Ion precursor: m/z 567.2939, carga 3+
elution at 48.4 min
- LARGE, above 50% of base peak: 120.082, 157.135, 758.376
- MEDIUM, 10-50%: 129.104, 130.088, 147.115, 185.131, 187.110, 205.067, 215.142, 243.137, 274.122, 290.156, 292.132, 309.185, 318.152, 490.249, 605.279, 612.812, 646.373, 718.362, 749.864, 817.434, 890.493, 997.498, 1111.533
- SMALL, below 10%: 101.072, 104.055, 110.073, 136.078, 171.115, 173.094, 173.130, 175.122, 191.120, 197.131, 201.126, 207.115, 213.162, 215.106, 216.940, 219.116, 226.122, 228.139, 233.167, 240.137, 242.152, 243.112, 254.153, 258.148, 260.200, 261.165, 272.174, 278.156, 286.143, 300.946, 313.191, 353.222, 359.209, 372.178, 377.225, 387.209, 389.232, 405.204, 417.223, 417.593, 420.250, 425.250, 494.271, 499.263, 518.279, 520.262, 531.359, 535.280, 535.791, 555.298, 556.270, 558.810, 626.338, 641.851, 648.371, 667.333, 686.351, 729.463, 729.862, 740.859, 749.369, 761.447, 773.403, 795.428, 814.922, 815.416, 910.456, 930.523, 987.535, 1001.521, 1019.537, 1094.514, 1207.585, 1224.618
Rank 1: ALGSFLNSDKFNQMK
Chance of being right: 99%
Mods: none
Chemical formula: C75H118N20O23S
Theoretical neutral mass: 1698.8399 Da
Backbone bonds with an ion: 13 of 14
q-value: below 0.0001
Precursor neutral mass: 1698.860 Da
Interpreted peaks: imm Q 101.072; imm M 104.055; imm F 120.082; y1-H2O+ 129.104; y1-NH3+ 130.088; y1+ 147.115; a2+ 157.135; b2+ 185.131; LGS-H2O internal 240.137; b3+ 242.152; LGS internal 258.148; GSF-H2O internal 274.122; y2+ 278.156; GSF internal 292.132; KFNQ internal 518.279; y4+ 520.262; y9++ 556.270; y10++ 612.812; y5+ 667.333; y11++ 686.351; y12++ 729.862; y13-H2O++ 749.369; y13-NH3++ 749.864; y13++ 758.376; y6+ 795.428; y14++ 814.922; y7+ 910.456; y8+ 997.498; y9-NH3+ 1094.514; y9+ 1111.533; y10-NH3+ 1207.585; y10+ 1224.618
Looks chimeric with: M[Oxidation]GLVLDMSPR, charge 2, m/z 567.79; its peaks: y1+ 175.122; b2+ 205.067; y2+ 272.174; b3+ 318.152; y3+ 359.209; b4+ 417.223; y4+ 490.249; y5+ 605.279; y6+ 718.362; y7+ 817.434; y8+ 930.523; y9+ 987.535

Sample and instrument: Sample conditions: material: bacterial cells; medium: meat simulation medium; time: exponential growth phase. Enzymatic digestion was performed using trypsin. These are HCD spectra acquired on Q Exactive HF-X.